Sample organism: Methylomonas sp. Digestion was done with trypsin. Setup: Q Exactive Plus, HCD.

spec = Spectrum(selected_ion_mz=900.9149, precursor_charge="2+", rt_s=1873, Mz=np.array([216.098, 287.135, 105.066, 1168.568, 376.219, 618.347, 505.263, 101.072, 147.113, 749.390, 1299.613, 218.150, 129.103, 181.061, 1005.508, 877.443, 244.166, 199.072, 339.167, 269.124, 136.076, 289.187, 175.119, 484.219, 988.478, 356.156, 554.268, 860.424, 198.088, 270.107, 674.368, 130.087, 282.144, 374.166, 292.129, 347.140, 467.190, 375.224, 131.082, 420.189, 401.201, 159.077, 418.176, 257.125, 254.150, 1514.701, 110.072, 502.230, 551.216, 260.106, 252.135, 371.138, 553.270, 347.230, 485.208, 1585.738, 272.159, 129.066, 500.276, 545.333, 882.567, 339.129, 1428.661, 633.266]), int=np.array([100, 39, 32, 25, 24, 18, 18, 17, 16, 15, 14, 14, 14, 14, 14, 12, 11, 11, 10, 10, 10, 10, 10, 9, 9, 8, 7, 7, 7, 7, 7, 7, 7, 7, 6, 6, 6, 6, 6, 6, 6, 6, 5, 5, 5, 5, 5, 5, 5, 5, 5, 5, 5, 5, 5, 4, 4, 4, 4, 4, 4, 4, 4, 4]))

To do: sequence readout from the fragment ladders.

With a charge of 2+, the precursor at m/z 900.9149 amounts to 1799.815 Da as a neutral molecule.

Here is the y series, read from the C-terminus and starting from water plus a proton (19.018):
y1 147.113: +128.095 = K
y2 218.150: +71.037 = A
y3 289.187: +71.037 = A
y4 376.219: +87.032 = S
y5 505.263: +129.044 = E
y6 618.347: +113.084 = L/I
y7 749.390: +131.043 = M
y8 877.443: +128.053 = Q
y9 1005.508: +128.065 = Q
y10 1168.568: +163.060 = Y
y11 1299.613: +131.045 = M
y13 1514.701: +215.088 = possibly N + T, or Q + S
y14 1585.738: +71.037 = A
Beyond the last y ion, up to the whole peptide (MH+): 215.08 = possibly N + T, or Q + S

b series, reading in from the N-terminus, initial value a proton (1.007):
b2 216.098: +215.091 = possibly N + T, or Q + S
b3 287.135: +71.037 = A
b4 374.166: +87.031 = S
b5 502.230: +128.064 = Q
b6 633.266: +131.036 = M

Combined: <gap 215.091>ASQMYQQMLESAAK. These steps give only the mass of each gap. Mass does not tell L from I, so L stands for either.

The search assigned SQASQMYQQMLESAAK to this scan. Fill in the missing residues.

Gap 215.091 -> SQ (215.091)
The peptide's calculated mass is 1799.818 Da.

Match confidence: almost certain, 99%
Peaks accounted for: imm(Q) at 101.072 | y1-H2O at 129.103 | y1-NH3 at 130.087 | int(AS-CO) at 131.082 | imm(Y) at 136.076 | y1 at 147.113 | int(AS) at 159.077 | b2-H2O at 198.088 | b2-NH3 at 199.072 | b2 at 216.098 | y2 at 218.150 | int(QQ) at 257.125 | int(QM) at 260.106 | b3-H2O at 269.124 | b3-NH3 at 270.107 | y3-NH3 at 272.159 | b3 at 287.135 | y3 at 289.187 | int(YQ) at 292.129 | int(SQM) at 347.140 | b4-H2O at 356.156 | b4 at 374.166 | y4 at 376.219 | int(LESA) at 401.201 | int(ASQM) at 418.176 | int(YQQ) at 420.189 | b5-H2O at 484.219 | b5 at 502.230 | y5 at 505.263 | y6 at 618.347 | b6 at 633.266 | y7 at 749.390 | y8-NH3 at 860.424 | y8 at 877.443 | y9-NH3 at 988.478 | y9 at 1005.508 | y10 at 1168.568 | y11 at 1299.613 | y13 at 1514.701 | y14 at 1585.738